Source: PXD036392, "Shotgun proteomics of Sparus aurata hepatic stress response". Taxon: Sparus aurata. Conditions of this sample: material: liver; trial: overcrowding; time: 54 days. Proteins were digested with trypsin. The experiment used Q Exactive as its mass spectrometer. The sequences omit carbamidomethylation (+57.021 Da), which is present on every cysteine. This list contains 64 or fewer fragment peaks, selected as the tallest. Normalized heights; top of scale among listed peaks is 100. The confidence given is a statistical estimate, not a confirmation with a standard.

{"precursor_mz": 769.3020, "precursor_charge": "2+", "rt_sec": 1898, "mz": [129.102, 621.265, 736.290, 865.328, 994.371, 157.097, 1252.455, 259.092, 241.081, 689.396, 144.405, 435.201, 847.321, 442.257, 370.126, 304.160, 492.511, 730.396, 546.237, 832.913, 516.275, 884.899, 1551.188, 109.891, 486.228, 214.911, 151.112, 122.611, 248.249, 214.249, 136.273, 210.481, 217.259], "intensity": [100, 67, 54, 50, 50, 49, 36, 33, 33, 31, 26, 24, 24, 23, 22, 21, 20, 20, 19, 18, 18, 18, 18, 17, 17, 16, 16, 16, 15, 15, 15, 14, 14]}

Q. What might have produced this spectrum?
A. GVEEEEEDGEMRE (prob. 99%)

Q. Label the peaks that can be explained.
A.
304.160	y2
435.201	y3
621.265	y5
736.290	y6
865.328	y7
994.371	y8
1252.455	y10
157.097	b2
546.237	y4-H2O
847.321	y7-H2O
129.102	a2
241.081	int EE-H2O
259.092	int EE

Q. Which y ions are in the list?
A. y2, y3, y5, y6, y7, y8 and y10.

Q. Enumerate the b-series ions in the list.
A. b2.